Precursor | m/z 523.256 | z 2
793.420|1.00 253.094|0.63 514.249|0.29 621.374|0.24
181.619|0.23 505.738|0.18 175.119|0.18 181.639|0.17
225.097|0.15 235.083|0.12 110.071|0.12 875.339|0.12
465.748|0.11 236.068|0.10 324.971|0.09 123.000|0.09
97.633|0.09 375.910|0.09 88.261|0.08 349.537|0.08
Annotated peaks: 175.119 (y1 +R) | 621.374 (y5) | 793.420 (y7 +GD) | 465.748 (y8^2+ +H) | 253.094 (b2 +DH) | 235.083 (b2-H2O) | 225.097 (a2) | 514.249 (precursor-H2O^2+) | 110.071 (immonium H)
Peptide candidates:
#1 DHGDVAYLR	very strong, 99%
Calculated monoisotopic mass: 1044.4989 Da
Intensity explained: 68%
Backbone bonds with an ion: 4 of 8
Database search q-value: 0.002
Species: Arabidopsis thaliana
Order not fixed by the main ion series: G3-D4, V5-L8

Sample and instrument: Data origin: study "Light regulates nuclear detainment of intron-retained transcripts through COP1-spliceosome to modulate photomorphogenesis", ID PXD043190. The specimen is from Arabidopsis thaliana. Recorded for this sample: genotype: DCS1 overexpression (YFP tag); treatment: immunoprecipitation bait DCS1 (YFP tag). The protease used was trypsin. Instrument: Orbitrap Fusion, HCD.